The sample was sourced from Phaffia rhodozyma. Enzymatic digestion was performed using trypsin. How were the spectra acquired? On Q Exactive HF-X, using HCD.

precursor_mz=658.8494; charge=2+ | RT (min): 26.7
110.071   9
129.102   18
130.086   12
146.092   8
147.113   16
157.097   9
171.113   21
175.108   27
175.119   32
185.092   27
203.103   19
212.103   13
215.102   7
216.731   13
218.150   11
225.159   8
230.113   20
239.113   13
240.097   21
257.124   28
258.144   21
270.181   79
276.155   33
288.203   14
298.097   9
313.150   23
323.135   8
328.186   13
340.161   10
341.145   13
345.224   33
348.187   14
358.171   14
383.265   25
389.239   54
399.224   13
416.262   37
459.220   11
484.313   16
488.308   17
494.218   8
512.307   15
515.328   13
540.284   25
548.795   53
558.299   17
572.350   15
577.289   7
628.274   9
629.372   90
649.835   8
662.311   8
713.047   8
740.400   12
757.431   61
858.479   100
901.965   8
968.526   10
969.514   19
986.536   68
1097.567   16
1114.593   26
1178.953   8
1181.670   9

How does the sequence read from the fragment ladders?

The precursor at m/z 658.8494, charge 2+, has a neutral mass of 1315.684 Da.

Start at 19.018 (water plus a proton) and follow the y series from the C-terminus:
y1 175.119: +156.101 = R
y2 288.203: +113.084 = L/I
y3 345.224: +57.021 = G
y4 416.262: +71.038 = A
y5 515.328: +99.066 = V
y6 572.350: +57.022 = G
y7 629.372: +57.022 = G
y8 757.431: +128.059 = Q
y9 858.479: +101.048 = T
y10 986.536: +128.057 = Q
y11 1114.593: +128.057 = Q
Mass difference, last y ion to MH+: 202.10 = possibly T + T

b ions, from the N-terminus, starting at a proton (1.007):
b2 203.103: +202.096 = maybe A + M, or T + T; order not shown
b4 459.220: +256.117 = possibly Q + Q

Combined: <202.096>QQTQGGVAGLR. These steps give only the mass of each gap. Each L may be isoleucine.

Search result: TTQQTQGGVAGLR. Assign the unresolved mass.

202.096: TT, 202.095 by calculation
Whole peptide: calculated 1315.684 Da, measured 1315.684.

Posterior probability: 99%
Labelled peaks:
y9 858.479
y7 629.372
y10 986.536
y8 757.431
y11-H2O²⁺ 548.795
y4 416.262
y3 345.224
y1 175.119
internal-QQ 257.124
b2-H2O 185.092
a2 175.108
y11 1114.593
b3-H2O 313.150
internal-VA 171.113
internal-TQ 230.113
b2 203.103
y10-NH3 969.514
internal-GV-CO 129.102
y11-NH3 1097.567
y6 572.350
y2 288.203
internal-TQQ 358.171
internal-TQ-H2O 212.103
y5 515.328
y8-NH3 740.400
b4 459.220
y10-H2O 968.526
internal-TQQ-H2O 340.161
internal-GV 157.097